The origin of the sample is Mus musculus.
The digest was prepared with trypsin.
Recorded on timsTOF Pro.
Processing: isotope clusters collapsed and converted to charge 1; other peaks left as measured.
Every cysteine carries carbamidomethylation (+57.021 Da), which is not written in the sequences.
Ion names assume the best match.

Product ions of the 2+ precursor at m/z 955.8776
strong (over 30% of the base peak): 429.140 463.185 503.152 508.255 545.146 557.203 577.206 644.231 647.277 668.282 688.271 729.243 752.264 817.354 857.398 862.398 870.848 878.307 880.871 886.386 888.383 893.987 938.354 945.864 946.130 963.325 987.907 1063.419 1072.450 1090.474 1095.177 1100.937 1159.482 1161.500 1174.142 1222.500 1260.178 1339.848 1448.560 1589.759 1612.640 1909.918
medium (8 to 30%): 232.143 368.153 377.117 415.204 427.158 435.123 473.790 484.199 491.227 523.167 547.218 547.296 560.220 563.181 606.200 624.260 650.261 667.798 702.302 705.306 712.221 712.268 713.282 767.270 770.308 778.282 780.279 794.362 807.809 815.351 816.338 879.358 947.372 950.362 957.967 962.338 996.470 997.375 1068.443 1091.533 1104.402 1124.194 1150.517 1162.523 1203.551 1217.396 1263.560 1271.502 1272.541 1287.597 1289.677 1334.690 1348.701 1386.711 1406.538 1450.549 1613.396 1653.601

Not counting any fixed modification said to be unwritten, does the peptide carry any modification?
No.

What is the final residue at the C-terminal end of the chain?
Arginine (R)

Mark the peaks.
* 232.14 = y2 +GR
* 508.26 = y4 +FE
* 668.28 = y5 +C
* 815.35 = y6 +F
* 886.39 = y7 +A
* 1072.45 = y9 +GE
* 1159.48 = y10 +S
* 1448.56 = y12 +CE
* 752.26 = b6
* 491.23 = y4-NH3
* 1271.50 = y11-NH3
* 606.20 = b5-NH3
* 878.31 = b8-H2O
* 947.37 = precursor-NH3++

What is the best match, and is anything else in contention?
NGQYCESGEAFCFEGR, probability 99%

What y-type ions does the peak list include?
y2, y4, y5, y6, y7, y9, y10 and y12.